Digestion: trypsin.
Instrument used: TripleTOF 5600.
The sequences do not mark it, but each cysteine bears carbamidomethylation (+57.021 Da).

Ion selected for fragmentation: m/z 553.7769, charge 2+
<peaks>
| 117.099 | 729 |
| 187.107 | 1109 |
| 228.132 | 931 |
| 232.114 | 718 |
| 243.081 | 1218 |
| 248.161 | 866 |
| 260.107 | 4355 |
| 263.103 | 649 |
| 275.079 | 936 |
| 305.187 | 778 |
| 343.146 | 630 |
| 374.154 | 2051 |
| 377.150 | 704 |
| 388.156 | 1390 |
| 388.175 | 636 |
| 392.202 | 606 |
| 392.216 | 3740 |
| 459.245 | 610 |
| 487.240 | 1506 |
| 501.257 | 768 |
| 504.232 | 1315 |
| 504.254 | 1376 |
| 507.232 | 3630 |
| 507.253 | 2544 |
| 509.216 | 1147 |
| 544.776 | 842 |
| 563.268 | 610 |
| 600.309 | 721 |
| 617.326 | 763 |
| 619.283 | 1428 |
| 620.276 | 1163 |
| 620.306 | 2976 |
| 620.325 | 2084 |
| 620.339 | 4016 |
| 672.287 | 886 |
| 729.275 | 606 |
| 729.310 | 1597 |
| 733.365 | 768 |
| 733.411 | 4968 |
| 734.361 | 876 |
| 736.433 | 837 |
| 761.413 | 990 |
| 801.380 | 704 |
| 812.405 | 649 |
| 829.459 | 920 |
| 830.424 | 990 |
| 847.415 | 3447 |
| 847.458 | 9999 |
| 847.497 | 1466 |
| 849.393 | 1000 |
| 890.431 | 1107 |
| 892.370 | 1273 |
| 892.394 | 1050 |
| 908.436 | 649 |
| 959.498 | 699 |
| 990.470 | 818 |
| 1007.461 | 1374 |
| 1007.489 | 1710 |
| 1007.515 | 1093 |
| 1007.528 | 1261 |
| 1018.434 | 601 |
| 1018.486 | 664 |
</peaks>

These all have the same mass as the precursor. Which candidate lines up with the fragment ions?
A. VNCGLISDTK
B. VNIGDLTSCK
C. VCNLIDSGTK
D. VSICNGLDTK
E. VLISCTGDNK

C, that is, VCNLIDSGTK.

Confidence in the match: 0.99
Labelled peaks:
- y(8), 847.458
- y(7), 733.411
- b(2), 260.107
- y(4), 392.216
- y(5), 507.232
- y(6), 620.325
- b(3), 374.154
- y(9), 1007.489
- b(4), 487.240
- y(9)++, 504.254
- y(8)-NH3, 830.424
- y(8)-H2O, 829.459
- y(2), 248.161
- precursor-H2O++, 544.776
- y(9)-NH3, 990.470
- y(3), 305.187
- b(5), 600.309
- a(2), 232.114
- a(4), 459.245